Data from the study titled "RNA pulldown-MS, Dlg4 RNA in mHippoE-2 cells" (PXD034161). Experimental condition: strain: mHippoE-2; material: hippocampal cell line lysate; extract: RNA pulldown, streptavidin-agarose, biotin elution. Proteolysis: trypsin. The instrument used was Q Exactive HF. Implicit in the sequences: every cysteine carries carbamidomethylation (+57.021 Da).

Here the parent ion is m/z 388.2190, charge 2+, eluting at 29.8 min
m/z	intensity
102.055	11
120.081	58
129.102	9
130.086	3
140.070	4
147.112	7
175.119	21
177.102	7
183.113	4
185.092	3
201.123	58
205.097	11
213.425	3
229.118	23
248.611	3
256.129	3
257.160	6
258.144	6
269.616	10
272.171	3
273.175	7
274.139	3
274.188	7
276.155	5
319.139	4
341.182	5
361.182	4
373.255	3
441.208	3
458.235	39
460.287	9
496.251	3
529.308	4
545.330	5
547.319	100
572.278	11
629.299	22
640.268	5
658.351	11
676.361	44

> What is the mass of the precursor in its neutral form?
A neutral mass of 774.423 Da follows from (m/z − 1.00728) × 2.

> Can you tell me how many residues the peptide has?
Its length is 7 residues.

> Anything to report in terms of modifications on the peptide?
No, there is none to report.

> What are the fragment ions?
y1 +R (175.119); y2 +V (274.188); y3 +V (373.255); y4 +S (460.287); y5 +S (547.319); y6 +E (676.361); b2 +VE (229.118); y2-NH3 (257.160); y5-H2O (529.308); y6-H2O (658.351); a2 (201.123); SSV-H2O internal (256.129); SSV internal (274.139); imm(E) (102.055)

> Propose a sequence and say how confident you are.
VESSVVR
Estimated probability: 0.99
Probable co-eluting peptide: FGNPGER, charge 2, m/z 388.69; its peaks: b2 (205.097); b3 (319.139); y3 (361.182); y4 (458.235); y5 (572.278); y6 (629.299)